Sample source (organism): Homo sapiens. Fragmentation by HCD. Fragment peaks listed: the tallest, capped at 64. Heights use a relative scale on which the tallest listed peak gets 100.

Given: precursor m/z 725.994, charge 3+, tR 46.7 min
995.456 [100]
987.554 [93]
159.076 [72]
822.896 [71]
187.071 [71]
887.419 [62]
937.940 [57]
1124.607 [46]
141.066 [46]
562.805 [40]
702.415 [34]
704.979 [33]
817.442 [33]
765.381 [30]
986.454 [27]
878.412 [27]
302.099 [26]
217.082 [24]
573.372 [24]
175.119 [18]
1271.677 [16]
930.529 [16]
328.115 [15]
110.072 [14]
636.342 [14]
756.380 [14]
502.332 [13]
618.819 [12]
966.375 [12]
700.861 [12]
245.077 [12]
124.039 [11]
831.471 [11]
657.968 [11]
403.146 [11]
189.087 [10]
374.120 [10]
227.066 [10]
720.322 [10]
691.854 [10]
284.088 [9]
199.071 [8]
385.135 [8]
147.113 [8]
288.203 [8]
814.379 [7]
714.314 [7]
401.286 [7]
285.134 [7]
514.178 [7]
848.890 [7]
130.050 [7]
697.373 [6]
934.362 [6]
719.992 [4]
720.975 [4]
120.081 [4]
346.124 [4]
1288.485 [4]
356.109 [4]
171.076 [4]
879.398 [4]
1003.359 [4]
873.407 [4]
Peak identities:
* 110.072 = imm(H)
* 120.081 = imm(F)
* 159.076 = a2
* 175.119 = y1
* 187.071 = b2
* 189.087 = int DT-CO
* 199.071 = int DT-H2O
* 217.082 = int DT
* 227.066 = int ED-H2O
* 245.077 = int ED
* 284.088 = b3-H2O
* 285.134 = int FH
* 288.203 = y2
* 302.099 = b3
* 328.115 = int EDT-H2O
* 346.124 = int EDT
* 356.109 = int EDE-H2O
* 374.120 = int EDE
* 385.135 = b4-H2O
* 401.286 = y3
* 403.146 = b4
* 502.332 = y4
* 514.178 = b5-H2O
* 562.805 = y10²⁺
* 573.372 = y5
* 636.342 = y11²⁺
* 691.854 = y12-H2O²⁺
* 700.861 = y12²⁺
* 702.415 = y6
* 719.992 = precursor-H2O³⁺
* 720.322 = precursor-NH3³⁺
* 756.380 = y13-H2O²⁺
* 765.381 = y13²⁺
* 814.379 = y14-NH3²⁺
* 817.442 = y7
* 822.896 = y14²⁺
* 878.412 = y15-H2O²⁺
* 887.419 = y15²⁺
* 930.529 = y8
* 937.940 = y16²⁺
* 986.454 = y17-H2O²⁺
* 987.554 = y9
* 995.456 = y17²⁺
* 1124.607 = y10
* 1271.677 = y11
Candidate: GEDTEDEEFHGLDEATLLR
ID confidence: 99%
Chemical formula: C91H138N24O38; Monoisotopic mass: 2174.9604 Da; Bonds covered: 17 of 18; Source protein: Vacuolar protein-sorting-associated protein 25 (VPS25, Q9BRG1); Order not fixed by the main ion series: G1-E2